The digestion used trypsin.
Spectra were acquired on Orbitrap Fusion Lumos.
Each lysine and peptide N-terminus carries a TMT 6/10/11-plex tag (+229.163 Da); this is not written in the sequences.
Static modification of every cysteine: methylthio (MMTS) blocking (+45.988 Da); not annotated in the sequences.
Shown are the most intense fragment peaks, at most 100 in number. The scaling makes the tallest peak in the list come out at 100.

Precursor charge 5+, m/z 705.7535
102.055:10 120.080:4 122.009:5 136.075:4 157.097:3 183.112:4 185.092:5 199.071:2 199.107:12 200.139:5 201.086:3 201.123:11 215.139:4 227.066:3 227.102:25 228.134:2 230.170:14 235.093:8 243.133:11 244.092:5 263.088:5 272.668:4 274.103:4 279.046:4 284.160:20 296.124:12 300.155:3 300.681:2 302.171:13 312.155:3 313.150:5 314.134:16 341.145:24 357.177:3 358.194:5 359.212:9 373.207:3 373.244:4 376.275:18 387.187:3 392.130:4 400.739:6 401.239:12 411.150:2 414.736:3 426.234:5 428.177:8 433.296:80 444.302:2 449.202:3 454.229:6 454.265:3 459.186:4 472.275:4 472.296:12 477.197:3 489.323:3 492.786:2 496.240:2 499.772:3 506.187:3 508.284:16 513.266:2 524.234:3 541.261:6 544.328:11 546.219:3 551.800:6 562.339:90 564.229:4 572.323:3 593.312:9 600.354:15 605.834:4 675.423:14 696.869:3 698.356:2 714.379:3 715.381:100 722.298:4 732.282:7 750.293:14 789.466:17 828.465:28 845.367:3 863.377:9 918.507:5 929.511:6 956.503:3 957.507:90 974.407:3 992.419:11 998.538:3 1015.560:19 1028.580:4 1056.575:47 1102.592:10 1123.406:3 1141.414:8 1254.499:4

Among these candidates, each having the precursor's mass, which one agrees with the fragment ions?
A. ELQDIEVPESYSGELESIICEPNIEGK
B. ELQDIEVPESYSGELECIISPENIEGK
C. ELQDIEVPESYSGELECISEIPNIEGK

Option B. Compare the matched b and y ions: 14 for A, 17 for B and 12 for C.

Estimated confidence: firm
Identified fragments:
m/z 102.06: immonium E
m/z 136.08: immonium Y
m/z 157.10: internal SP-CO
m/z 183.11: internal IS-H2O
m/z 185.09: internal SP
m/z 199.11: internal PE-CO
m/z 200.14: internal NI-CO
m/z 201.12: internal IS
m/z 215.14: internal IE-CO
m/z 227.10: internal PE
m/z 228.13: internal NI
m/z 230.17: tag ion
m/z 235.09: internal CI-CO
m/z 243.13: internal IE
m/z 244.09: internal QD
m/z 263.09: internal CI
m/z 272.67: y3-H2O^2
m/z 274.10: internal SGE
m/z 279.05: internal EC
m/z 296.12: internal PES-H2O
m/z 300.16: internal GEL
m/z 314.13: internal PES
m/z 341.15: internal PEN
m/z 357.18: internal LQD
m/z 359.21: b1
m/z 376.28: y1
m/z 387.19: internal SGEL
m/z 392.13: internal LEC
m/z 428.18: internal SPEN
m/z 433.30: y2
m/z 444.30: a2
m/z 454.23: internal PENI
m/z 472.30: b2
m/z 477.20: internal PESY
m/z 499.77: y7-NH3^2
m/z 508.28: y7^2
m/z 544.33: y3-H2O
m/z 551.80: y8^2
m/z 562.34: y3
m/z 564.23: internal PESYS
m/z 600.35: b3
m/z 675.42: y4
m/z 698.36: b4-NH3
m/z 715.38: b4
m/z 789.47: y5
m/z 828.47: b5
m/z 918.51: y6
m/z 929.51: a6
m/z 957.51: b6
m/z 998.54: y7-NH3
m/z 1015.56: y7
m/z 1028.58: a7
m/z 1056.58: b7
m/z 1102.59: y8